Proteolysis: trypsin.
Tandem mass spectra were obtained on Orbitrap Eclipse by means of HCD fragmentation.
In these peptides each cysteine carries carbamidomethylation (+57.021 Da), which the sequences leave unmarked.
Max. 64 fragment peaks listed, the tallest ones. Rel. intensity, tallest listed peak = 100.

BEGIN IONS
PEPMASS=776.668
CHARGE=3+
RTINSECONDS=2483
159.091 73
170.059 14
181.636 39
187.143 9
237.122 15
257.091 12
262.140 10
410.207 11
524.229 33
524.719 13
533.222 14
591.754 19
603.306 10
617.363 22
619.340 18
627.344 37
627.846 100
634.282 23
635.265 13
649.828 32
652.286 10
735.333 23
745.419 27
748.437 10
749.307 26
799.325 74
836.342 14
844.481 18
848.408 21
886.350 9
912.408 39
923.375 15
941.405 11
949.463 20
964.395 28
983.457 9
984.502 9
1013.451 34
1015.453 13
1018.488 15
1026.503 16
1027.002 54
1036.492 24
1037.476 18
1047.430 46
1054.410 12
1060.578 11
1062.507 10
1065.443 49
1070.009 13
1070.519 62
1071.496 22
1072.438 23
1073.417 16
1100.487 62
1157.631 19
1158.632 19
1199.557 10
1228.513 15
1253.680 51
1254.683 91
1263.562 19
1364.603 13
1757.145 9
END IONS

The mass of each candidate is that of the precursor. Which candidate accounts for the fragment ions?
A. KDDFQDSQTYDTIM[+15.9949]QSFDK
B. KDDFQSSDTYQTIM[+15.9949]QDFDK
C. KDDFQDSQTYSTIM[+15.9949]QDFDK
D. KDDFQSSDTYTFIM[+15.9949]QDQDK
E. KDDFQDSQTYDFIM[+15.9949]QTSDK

C, i.e. KDDFQDSQTYSTIM[+15.9949]QDFDK. Matched b and y ion counts: 11 for A, 8 for B, 16 for C, 4 for D and 11 for E.

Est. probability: 99%
Ion assignments: y2 = 262.140; y4 = 524.229; y5 = 652.286; y6 = 799.325; y7 = 912.408; y8 = 1013.451; y9 = 1100.487; y10 = 1263.562; y11 = 1364.603; b5 = 634.282; b6 = 749.307; b7 = 836.342; b8 = 964.395; b9 = 1065.443; b9++ = 533.222; b10 = 1228.513; y5-NH3 = 635.265; y7-CH4SO = 848.408; y8-CH4SO = 949.463; y9-CH4SO = 1036.492; y10-CH4SO = 1199.557; b9-H2O = 1047.430; b9-NH3++ = 524.719
Probable second peptide in the scan: WSGENTQHMPPSQVQSLLER, 3+, precursor 775.37. Ions: y5 = 617.363; y6 = 745.419; y7 = 844.481; y11 = 1253.680